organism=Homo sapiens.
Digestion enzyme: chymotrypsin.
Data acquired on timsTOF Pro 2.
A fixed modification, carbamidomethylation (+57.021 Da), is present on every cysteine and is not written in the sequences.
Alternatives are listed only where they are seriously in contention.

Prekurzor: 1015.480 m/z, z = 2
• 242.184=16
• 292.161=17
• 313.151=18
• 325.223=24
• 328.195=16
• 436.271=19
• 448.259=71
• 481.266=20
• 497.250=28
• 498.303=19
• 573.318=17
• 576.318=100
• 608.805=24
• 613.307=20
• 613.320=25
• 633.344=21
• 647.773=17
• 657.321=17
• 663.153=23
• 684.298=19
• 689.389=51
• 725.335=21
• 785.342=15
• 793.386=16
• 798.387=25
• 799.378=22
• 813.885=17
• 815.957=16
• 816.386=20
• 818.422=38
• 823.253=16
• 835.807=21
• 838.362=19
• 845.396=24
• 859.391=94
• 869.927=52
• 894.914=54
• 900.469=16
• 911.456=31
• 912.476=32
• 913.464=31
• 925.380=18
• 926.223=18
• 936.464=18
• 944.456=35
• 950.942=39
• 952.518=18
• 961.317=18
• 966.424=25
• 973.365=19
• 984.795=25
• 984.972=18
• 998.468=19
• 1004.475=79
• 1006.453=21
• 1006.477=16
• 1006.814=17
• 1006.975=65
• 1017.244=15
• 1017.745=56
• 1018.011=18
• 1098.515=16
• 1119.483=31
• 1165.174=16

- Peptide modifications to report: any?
  No modifications to list.

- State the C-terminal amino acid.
  Leucine or isoleucine (L/I)

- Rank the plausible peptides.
  AAVAGQDGQIDADELQRCL 99%

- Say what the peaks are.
  613.307 [b7] | 689.389 [y5] | 798.387 [b9] | 799.378 [b9 M+1] | 818.422 [y6] | 859.391 [y15(2+)] | 869.927 [b17(2+)] | 894.914 [y16(2+)] | 911.456 [b10] | 944.456 [y17(2+)] | 1004.475 [y8] | 1006.477 [precursor-H2O(2+)] | 1006.975 [precursor-NH3(2+)] | 1119.483 [y9]

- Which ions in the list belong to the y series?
  y5, y6, y8, y9, y15, y16 and y17.